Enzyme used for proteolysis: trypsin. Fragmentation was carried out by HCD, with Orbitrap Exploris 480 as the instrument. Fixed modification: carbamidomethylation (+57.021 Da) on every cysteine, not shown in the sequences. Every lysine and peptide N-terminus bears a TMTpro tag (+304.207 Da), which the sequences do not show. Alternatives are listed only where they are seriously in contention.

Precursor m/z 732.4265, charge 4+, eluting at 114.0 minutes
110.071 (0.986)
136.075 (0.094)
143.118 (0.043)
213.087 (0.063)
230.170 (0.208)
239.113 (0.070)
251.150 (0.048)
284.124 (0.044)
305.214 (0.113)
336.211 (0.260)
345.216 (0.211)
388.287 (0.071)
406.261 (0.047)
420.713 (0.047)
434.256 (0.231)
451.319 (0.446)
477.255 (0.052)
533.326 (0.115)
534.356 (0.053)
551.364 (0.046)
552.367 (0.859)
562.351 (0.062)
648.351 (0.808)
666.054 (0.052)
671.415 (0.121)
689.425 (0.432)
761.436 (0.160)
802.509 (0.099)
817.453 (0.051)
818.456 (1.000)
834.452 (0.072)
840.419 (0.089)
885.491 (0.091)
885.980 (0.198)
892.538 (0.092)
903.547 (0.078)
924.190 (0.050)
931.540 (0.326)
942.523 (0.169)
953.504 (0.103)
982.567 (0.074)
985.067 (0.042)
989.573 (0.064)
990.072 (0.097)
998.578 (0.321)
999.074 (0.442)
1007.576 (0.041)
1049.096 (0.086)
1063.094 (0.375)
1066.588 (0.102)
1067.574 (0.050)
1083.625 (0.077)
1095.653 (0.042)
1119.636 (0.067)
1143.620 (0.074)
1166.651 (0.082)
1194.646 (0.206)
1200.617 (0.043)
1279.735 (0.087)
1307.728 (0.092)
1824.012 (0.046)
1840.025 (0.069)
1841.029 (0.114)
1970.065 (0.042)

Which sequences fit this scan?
{"EVDIGIPDATGRLEILQIHTK": 0.99}

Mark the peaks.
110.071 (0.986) immonium H
136.075 (0.094) ?
143.118 (0.043) ?
213.087 (0.063) internal PD
230.170 (0.208) ?
239.113 (0.070) internal HT
251.150 (0.048) internal IH
284.124 (0.044) internal PDA
305.214 (0.113) tag ion
336.211 (0.260) y3-H2O++
345.216 (0.211) y3++
388.287 (0.071) ?
406.261 (0.047) a1
420.713 (0.047) ?
434.256 (0.231) b1
451.319 (0.446) y1
477.255 (0.052) ?
533.326 (0.115) b2
534.356 (0.053) y2-H2O
551.364 (0.046) ?
552.367 (0.859) y2
562.351 (0.062) ?
648.351 (0.808) b3
666.054 (0.052) y15+++
671.415 (0.121) y3-H2O
689.425 (0.432) y3
761.436 (0.160) b4
802.509 (0.099) y4
817.453 (0.051) ?
818.456 (1.000) b5
834.452 (0.072) ?
840.419 (0.089) ?
885.491 (0.091) ?
885.980 (0.198) b14++
892.538 (0.092) y13++
903.547 (0.078) a6
924.190 (0.050) ?
931.540 (0.326) b6
942.523 (0.169) b15++
953.504 (0.103) ?
982.567 (0.074) ?
985.067 (0.042) ?
989.573 (0.064) y15-H2O++
990.072 (0.097) y15-H2O++ isotope
998.578 (0.321) y15++
999.074 (0.442) y15++ isotope
1007.576 (0.041) ?
1049.096 (0.086) ?
1063.094 (0.375) b17++
1066.588 (0.102) ?
1067.574 (0.050) ?
1083.625 (0.077) y17++
1095.653 (0.042) ?
1119.636 (0.067) b18++
1143.620 (0.074) b8
1166.651 (0.082) ?
1194.646 (0.206) ?
1200.617 (0.043) ?
1279.735 (0.087) ?
1307.728 (0.092) ?
1824.012 (0.046) ?
1840.025 (0.069) ?
1841.029 (0.114) ?
1970.065 (0.042) ?